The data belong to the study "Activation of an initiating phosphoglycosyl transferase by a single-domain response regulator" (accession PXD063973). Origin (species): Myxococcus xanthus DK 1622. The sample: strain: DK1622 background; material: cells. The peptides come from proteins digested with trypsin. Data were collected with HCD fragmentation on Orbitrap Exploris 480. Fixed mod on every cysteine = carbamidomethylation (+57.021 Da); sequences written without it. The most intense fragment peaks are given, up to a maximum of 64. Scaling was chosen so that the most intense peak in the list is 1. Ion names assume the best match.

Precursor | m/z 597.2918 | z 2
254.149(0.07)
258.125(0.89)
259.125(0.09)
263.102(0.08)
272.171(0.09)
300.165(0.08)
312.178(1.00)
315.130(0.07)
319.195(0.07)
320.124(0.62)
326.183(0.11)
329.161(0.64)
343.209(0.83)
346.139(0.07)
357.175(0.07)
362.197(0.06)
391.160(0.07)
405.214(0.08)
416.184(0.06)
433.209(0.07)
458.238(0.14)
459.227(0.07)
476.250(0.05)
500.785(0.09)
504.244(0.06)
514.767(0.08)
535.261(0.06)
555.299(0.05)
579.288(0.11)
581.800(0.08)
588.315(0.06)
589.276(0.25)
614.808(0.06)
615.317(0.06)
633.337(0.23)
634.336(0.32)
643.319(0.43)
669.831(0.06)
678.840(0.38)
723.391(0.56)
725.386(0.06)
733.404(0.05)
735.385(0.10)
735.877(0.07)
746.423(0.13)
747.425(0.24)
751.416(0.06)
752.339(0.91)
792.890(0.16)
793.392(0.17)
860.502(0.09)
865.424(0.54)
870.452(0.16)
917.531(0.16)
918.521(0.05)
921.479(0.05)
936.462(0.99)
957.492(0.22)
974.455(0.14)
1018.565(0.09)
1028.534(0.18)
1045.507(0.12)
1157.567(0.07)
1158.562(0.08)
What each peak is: y(3) +PAR at 343.209, y(4) +D at 458.238, y(5) +M at 589.276, y(6) +Y at 752.339, y(7) +I at 865.424, y(8) +A at 936.462, b(2) +AW at 258.125, b(3) +A at 329.161, y(3)-17 at 326.183
Proposed peptide: AWAIYMDPAR (prob. 0.99)
Elemental formula: C55H80N14O14S
Monoisotopic mass: 1192.5699 Da
Error: -0.7 ppm
Intensity explained: 40%
Backbone bonds with an ion: 6 of 9
Source protein: DnaJ domain protein (MXAN_2049, Q1DAP5)
Species: Myxococcus xanthus
Measured neutral mass: 1192.569 Da
Order taken from the database: A1-W2, P8-R10